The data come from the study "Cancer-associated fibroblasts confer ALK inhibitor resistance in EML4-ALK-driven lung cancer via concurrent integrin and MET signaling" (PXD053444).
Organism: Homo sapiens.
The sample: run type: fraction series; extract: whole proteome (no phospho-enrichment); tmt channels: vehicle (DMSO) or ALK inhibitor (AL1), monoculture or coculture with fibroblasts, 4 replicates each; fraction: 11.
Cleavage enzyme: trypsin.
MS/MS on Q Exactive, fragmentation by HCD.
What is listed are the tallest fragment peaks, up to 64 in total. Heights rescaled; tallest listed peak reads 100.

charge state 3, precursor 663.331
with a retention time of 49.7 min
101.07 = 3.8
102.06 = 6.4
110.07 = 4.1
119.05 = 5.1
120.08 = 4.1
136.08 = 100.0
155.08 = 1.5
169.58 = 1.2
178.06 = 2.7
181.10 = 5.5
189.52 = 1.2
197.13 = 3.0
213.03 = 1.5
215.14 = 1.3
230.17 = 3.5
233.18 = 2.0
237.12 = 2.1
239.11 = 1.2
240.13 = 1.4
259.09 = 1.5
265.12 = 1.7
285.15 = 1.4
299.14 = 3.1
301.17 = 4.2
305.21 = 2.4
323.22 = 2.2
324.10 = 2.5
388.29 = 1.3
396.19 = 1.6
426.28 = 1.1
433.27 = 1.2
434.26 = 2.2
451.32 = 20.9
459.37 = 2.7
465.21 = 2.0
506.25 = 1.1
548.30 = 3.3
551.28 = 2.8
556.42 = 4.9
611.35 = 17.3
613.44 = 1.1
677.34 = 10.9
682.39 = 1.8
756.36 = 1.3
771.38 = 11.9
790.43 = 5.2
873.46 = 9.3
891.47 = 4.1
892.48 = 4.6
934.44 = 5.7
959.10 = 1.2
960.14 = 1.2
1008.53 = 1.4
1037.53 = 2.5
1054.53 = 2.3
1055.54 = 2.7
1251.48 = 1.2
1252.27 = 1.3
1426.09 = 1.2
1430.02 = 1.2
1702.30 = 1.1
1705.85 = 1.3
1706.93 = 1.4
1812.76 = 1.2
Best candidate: [TMTpro]-ENELTYYC[Carbamidomethyl]C[Carbamidomethyl]K[TMTpro]
Probability: 99%
Mods: a TMTpro tag on the N-terminus, carbamidomethylation on C8, carbamidomethylation on C9 and a TMTpro tag on K10; Monoisotopic mass: 1986.9676 Da; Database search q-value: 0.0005; Source protein: CD59 glycoprotein (CD59, P13987)
Annotated peaks:
| m/z | ion |
|---|---|
| 102.06 | immonium E |
| 136.08 | immonium Y |
| 197.13 | int LT-H2O |
| 215.14 | int LT |
| 237.12 | int TY-CO |
| 265.12 | int TY |
| 305.21 | intact tag |
| 324.10 | int YC[Carbamidomethyl] |
| 434.26 | b1 |
| 451.32 | y1 |
| 548.30 | b2 |
| 611.35 | y2 |
| 677.34 | b3 |
| 771.38 | y3 |
| 790.43 | b4 |
| 873.46 | b5-H2O |
| 891.47 | b5 |
| 892.48 | b5 iso1 |
| 934.44 | y4 |
| 1054.53 | b6 |
| 1055.54 | b6 iso1 |